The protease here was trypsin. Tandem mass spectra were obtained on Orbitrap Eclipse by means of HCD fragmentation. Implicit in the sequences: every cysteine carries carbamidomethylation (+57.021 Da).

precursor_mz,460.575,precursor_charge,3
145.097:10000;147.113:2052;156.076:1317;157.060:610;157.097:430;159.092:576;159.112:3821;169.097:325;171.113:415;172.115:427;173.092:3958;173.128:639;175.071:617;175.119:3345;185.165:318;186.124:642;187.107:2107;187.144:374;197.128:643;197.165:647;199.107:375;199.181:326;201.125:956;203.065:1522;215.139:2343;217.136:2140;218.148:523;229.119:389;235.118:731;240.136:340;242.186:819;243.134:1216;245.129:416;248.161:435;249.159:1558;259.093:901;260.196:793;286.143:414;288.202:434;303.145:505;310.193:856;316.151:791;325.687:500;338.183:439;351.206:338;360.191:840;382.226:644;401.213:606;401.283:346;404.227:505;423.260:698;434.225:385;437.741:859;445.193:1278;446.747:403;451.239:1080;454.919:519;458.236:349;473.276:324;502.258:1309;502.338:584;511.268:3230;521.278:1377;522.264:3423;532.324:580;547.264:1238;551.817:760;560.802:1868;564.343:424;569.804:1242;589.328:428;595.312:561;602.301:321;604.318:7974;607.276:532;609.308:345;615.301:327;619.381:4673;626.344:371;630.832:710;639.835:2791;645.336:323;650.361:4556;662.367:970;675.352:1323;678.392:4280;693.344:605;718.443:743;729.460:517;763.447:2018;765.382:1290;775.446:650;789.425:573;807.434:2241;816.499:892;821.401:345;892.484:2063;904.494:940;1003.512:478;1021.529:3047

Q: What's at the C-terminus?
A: Arginine, i.e. R.

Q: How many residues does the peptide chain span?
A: A total of 12 residues.

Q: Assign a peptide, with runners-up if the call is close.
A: TASVEEIKAFER (confidence 99%)

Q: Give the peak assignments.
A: a2 145.097 | y10^2+ 604.318 | y5 650.361 | b2 173.092 | internal SV-28 159.112 | y4 522.264 | y1 175.119 | y8^2+ 511.268 | y8 1021.529 | y11^2+ 639.835 | internal EI-28 215.139 | internal SV 187.107 | y7 892.484 | y6 763.447 | y9^2+ 560.802 | y8-18^2+ 502.258 | internal SVEE 445.193 | internal EI 243.134 | internal VE-28 201.125 | internal EE 259.093 | y7-18^2+ 437.741 | internal IK 242.186 | internal SVE 316.151 | y11-18^2+ 630.832 | y6^2+ 382.226 | y10-18^2+ 595.312 | y5^2+ 325.687 | y8-18 1003.512 | y7^2+ 446.747 | internal VE 229.119 | internal SV-18 169.097

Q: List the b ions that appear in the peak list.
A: b2.

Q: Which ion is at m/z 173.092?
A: m/z: 173.092 | Ion: b2 | Description: the first 2 residues (TA), charge 1+